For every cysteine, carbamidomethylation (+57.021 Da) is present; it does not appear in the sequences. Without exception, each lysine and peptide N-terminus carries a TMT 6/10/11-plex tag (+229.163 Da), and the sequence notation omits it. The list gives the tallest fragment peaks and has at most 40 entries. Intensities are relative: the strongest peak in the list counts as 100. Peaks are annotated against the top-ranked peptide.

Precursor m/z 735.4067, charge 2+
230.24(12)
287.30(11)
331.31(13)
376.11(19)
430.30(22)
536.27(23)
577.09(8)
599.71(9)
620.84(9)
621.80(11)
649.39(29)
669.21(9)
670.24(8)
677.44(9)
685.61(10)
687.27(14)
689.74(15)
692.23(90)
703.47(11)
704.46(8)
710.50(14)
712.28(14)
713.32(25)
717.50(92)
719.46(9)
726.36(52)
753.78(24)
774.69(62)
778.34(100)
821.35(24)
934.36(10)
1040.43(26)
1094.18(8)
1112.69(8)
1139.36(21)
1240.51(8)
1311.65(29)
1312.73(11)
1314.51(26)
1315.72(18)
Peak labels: 376.11 y1 +K; 536.27 y2 +C; 649.39 y3 +L; 778.34 y4 +E; 1040.43 y6 +FD; 1139.36 y7 +V; 331.31 b1 +T; 430.30 b2 +V; 577.09 b3 +F; 692.23 b4 +D; 821.35 b5 +E; 934.36 b6 +L; 726.36 precursor-H2O++
Call: TVFDELCK (confidence 99%)
Monoisotopic mass: 1468.8001 Da
Error: -0.9 ppm
Organism: Saccharomyces cerevisiae
Observed mass: 1468.799 Da
Order not fixed by the main ion series: none

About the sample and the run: Organism(s): Saccharomyces cerevisiae. Yeast proteome changes during the heat shock response were quantified with TMT 2-plex labelling to assess the precision of peptide-level quantitation using multinotch MS3. Each labelled mix combines two conditions, was fractionated by basic-pH reversed-phase chromatography, and was analysed as a series of fractions; three such experiments were run. Fragment tolerance: 0.5 m/z.